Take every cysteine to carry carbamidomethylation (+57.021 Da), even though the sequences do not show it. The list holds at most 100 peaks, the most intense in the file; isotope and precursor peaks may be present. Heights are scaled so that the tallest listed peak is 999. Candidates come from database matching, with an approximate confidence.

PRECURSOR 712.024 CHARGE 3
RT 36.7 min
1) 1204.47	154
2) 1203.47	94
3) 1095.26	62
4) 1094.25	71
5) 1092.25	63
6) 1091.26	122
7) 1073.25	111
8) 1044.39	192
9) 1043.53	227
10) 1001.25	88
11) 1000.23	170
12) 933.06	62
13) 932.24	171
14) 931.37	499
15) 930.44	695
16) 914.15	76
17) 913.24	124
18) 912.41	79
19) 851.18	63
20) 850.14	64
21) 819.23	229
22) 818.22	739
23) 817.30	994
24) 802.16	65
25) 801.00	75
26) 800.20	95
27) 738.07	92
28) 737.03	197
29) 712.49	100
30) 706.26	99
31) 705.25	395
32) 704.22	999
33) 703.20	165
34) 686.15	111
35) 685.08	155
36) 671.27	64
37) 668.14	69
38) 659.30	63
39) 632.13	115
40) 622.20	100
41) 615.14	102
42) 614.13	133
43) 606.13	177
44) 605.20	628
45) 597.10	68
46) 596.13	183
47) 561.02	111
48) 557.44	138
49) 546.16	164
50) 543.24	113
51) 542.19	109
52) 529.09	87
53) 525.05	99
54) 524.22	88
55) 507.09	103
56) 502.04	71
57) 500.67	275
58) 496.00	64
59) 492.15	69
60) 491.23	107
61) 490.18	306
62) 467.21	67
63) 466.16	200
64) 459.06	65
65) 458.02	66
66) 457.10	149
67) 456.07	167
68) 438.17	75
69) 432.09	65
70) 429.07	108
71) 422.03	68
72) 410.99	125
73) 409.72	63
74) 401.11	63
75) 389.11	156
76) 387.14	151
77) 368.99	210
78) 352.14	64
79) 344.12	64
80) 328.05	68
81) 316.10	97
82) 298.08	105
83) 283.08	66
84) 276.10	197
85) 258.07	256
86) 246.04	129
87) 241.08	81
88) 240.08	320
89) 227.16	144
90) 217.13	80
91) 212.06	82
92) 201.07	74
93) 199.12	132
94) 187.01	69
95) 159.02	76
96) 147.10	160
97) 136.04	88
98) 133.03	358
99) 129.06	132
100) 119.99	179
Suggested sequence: EQESSAADLCLLLVDTLEK (99%)
Mods: only the fixed ones; Formula: C90H152N22O35S; Share of listed intensity explained: 49%; Backbone bonds with an ion: 14 of 18; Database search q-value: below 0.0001; Protein match: Golgi to ER traffic protein 4 homolog (CG9853, Q9VN19); Organism: Drosophila melanogaster
Peaks accounted for:
147.10: y1
240.08: b2-H2O
258.07: b2 or y2-H2O
276.10: y2
387.14: b3
389.11: y3
456.07: b4-H2O
466.16: b9^2 or y8^2
490.18: y4
491.23: y4+i
546.16: b10^2
561.02: b5
605.20: y5
606.13: y5+i
614.13: b6-H2O
632.13: b6
703.20: b7
704.22: y6
705.25: y6+i
800.20: b8-H2O
817.30: y7
912.41: y8-H2O
930.44: y8
931.37: y8+i
1043.53: y9
1091.26: b10
1092.25: b10+i
1203.47: y10
1204.47: b11

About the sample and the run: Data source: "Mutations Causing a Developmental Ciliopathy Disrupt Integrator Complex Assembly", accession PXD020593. Organisms in this study: Drosophila melanogaster and Homo sapiens. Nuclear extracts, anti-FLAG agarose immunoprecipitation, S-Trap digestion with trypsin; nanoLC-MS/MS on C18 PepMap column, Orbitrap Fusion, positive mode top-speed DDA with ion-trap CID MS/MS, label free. Recorded for this sample: strain: S2. Protease for the digest: trypsin. Data were collected on Orbitrap Fusion. Low-resolution MS/MS; allow 0.5 m/z on fragment masses.